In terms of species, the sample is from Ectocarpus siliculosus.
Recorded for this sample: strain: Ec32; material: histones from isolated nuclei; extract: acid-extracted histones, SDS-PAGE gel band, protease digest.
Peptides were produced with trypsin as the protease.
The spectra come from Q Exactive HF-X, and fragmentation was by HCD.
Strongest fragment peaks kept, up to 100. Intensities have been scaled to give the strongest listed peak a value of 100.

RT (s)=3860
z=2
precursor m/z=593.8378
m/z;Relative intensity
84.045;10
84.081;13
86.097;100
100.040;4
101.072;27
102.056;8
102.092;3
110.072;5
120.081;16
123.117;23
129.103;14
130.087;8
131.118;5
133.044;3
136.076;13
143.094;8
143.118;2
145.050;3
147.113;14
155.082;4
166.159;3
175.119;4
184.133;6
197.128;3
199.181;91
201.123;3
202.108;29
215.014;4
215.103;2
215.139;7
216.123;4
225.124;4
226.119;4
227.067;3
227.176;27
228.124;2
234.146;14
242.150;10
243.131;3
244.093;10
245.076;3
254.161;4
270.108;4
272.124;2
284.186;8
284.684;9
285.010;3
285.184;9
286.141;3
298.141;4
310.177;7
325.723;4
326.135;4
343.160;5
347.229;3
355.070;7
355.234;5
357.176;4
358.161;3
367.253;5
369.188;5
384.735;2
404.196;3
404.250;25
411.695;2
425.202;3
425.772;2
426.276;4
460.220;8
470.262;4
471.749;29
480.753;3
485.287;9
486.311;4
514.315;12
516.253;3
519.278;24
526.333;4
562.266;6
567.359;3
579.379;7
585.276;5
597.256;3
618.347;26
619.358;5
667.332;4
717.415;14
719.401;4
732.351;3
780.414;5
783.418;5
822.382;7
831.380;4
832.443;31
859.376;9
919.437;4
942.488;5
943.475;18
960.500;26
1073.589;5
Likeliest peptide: LLQDVVDGLSK - almost certain, 99%
Modified residues: none; Precursor mass error: +0.5 ppm; Cleavages seen: 10 of 10; Protein match: ZNF598/HEL2 PAH domain-containing protein (Esi_0638_0005, D7G5E7); Protein positions: 993-1003; Measured neutral mass: 1185.661 Da; Order taken from the database: none
Annotation: 86.097 immonium L/I; 199.181 a2; 832.443 y8; 471.749 y9-18^2; 227.176 b2; 101.072 immonium Q; 960.500 y9; 618.347 y6; 404.250 y4; 519.278 y5; 943.475 y9-17; 129.103 y1-18; 234.146 y2; 717.415 y7; 147.113 y1; 84.081 immonium K-17; 84.045 immonium Q-17; 242.150 internal LQ; 244.093 internal QD; 130.087 y1-17; 355.234 b3; 942.488 y9-18; 343.160 internal QDV; 783.418 b7; 1073.589 y10; 470.262 b4; 357.176 internal LQD; 480.753 y9^2; 347.229 y3; 201.123 internal LS; 286.141 internal DGL; 272.124 internal VDG; 215.103 internal DV